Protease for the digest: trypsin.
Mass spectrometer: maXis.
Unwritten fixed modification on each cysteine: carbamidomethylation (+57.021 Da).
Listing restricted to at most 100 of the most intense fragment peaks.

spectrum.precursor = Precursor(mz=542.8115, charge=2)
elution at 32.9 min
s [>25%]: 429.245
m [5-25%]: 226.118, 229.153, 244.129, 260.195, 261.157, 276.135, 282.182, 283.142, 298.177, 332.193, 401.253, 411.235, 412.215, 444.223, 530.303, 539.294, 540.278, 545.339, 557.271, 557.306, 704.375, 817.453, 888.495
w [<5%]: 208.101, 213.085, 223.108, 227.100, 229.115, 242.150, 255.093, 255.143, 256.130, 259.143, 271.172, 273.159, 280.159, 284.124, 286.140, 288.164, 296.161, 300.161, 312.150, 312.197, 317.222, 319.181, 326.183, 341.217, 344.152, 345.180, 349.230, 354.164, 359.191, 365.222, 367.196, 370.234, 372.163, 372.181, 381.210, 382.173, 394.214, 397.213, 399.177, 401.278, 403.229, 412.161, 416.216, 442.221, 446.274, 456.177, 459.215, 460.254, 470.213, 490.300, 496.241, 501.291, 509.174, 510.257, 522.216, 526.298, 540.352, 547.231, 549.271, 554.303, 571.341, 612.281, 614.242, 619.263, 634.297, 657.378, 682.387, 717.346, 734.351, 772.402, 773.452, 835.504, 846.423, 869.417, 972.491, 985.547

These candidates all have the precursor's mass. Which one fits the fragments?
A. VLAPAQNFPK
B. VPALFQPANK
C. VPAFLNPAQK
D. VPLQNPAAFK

Answer: B

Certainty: very high
Annotated peaks: [(261.157, "y2"), (332.193, "y3"), (429.245, "y4"), (557.306, "y5"), (704.375, "y6"), (817.453, "y7"), (888.495, "y8"), (985.547, "y9"), (244.129, "y2-NH3"), (411.235, "y4-H2O"), (412.215, "y4-NH3"), (540.278, "y5-NH3"), (226.118, "internal QP"), (276.135, "internal FQ"), (282.182, "internal PAL"), (283.142, "internal PAN"), (444.223, "internal FQPA"), (460.254, "internal ALFQ")]